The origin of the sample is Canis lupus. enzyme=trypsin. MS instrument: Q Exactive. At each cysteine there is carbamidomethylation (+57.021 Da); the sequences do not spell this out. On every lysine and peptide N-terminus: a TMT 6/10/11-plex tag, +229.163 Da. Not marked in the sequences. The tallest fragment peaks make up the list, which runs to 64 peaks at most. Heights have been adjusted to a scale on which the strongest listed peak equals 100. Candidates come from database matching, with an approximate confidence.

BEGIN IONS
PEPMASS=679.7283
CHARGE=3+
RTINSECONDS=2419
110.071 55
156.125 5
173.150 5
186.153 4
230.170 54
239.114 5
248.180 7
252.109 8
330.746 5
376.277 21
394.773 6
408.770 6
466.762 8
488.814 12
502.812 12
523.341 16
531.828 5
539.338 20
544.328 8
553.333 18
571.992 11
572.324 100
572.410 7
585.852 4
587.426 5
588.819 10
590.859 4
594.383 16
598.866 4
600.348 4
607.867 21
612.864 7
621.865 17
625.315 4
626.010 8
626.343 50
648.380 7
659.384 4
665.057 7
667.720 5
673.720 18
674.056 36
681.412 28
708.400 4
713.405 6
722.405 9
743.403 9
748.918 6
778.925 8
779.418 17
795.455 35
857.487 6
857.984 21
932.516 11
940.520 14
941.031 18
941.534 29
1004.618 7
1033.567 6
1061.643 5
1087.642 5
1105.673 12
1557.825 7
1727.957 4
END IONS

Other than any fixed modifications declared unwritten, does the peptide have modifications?
No, there is none to report.

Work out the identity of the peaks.
- imm. H, 110.071
- tag ion, 230.170
- precursor-NH3^3, 674.056
- y5, 795.455
- y4, 681.412
- y1, 376.277
- b6^2, 553.333
- precursor-H2O^3, 673.720
- b7^2, 621.865
- y3, 594.383
- y2, 523.341
- b5^2, 502.812
- b6, 1105.673
- y6, 932.516
- b9^2, 722.405
- y6^2, 466.762
- b6-H2O^2, 544.328
- HN internal, 252.109
- b7-H2O^2, 612.864
- b5, 1004.618
- b10-H2O^2, 748.918
- b9-H2O^2, 713.405
- y7, 1033.567
- b3^2, 408.770
- TH internal, 239.114
- b1, 587.426
- b6-H2O, 1087.642

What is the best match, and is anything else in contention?
1) KTQSTTHNSAFK, 99%